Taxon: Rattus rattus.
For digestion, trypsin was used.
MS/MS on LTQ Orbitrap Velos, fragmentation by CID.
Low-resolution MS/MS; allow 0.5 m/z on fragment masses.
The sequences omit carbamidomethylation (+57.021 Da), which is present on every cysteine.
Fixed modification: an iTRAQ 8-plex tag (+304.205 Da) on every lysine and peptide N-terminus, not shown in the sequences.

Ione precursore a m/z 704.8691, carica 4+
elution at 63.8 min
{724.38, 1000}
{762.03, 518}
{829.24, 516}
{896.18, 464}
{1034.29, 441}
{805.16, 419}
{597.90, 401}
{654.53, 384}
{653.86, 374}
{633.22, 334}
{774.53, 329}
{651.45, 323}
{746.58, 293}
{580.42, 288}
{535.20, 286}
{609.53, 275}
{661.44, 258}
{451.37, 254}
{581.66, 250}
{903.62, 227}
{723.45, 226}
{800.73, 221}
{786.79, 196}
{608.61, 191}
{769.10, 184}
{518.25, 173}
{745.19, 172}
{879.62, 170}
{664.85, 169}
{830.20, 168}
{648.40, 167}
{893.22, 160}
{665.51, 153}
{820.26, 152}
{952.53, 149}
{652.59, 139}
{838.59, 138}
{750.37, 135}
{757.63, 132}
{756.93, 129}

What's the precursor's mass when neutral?
By the relation M = (m/z − 1.00728) × 4, M is 2815.447 Da.

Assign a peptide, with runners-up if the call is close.
ENLLEEQGSIALRQGQIDNQTR (0.90)

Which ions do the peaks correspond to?
518.25 [y4] | 633.22 [y5] | 746.58 [y6] | 608.61 [y10^2+] | 664.85 [y11^2+] | 756.93 [y13^2+] | 800.73 [y14^2+] | 829.24 [y15^2+] | 893.22 [y16^2+] | 661.44 [b3] | 774.53 [b4] | 903.62 [b5] | 745.19 [b11^2+] | 879.62 [b13^2+]